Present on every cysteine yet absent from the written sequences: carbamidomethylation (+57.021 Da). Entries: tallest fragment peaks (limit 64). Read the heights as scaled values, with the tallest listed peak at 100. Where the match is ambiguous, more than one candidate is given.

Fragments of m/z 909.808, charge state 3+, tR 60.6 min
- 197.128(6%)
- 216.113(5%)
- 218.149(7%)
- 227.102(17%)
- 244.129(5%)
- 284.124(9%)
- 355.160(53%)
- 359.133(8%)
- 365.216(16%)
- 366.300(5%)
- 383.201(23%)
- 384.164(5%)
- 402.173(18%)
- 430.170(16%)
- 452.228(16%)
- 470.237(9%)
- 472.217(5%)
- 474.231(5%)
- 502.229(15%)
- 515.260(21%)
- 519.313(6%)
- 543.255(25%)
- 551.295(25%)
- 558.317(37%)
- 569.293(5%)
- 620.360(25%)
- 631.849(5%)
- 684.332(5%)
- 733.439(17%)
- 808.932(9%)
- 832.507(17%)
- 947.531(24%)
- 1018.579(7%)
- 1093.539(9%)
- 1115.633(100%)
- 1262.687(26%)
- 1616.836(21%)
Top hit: ADGWLPVWSVPEQFPADVITSTLAK
Confidence: 0.99
Other candidates: none found
Molecular formula: C128H191N29O37; Calculated monoisotopic mass: 2726.3956 Da; Intensity explained: 82%; Backbone bonds with an ion: 12 of 24; Taxon: Amycolatopsis mediterranei
Assignments: 218.149 (y2 +AK), 519.313 (y5 +STL), 620.360 (y6 +T), 733.439 (y7 +I), 832.507 (y8 +V), 947.531 (y9 +D), 1018.579 (y10 +A), 1115.633 (y11 +P), 558.317 (y11(2+)), 1262.687 (y12 +F), 631.849 (y12(2+)), 1616.836 (y15 +PEQ), 808.932 (y15(2+)), 430.170 (b4), 543.255 (b5 +L), 1093.539 (b10-H2O), 402.173 (a4), 515.260 (a5), 197.128 (internal PV), 227.102 (internal PE), 284.124 (internal PAD), 355.160 (internal PEQ), 359.133 (internal DGW), 470.237 (internal PVWS), 472.217 (internal DGWL), 502.229 (internal PEQF)

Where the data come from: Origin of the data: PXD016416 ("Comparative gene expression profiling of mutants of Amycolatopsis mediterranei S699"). Organism of origin: Amycolatopsis mediterranei S699. Sample conditions: material: cells. Digestion enzyme: trypsin. MS/MS acquired on Q Exactive.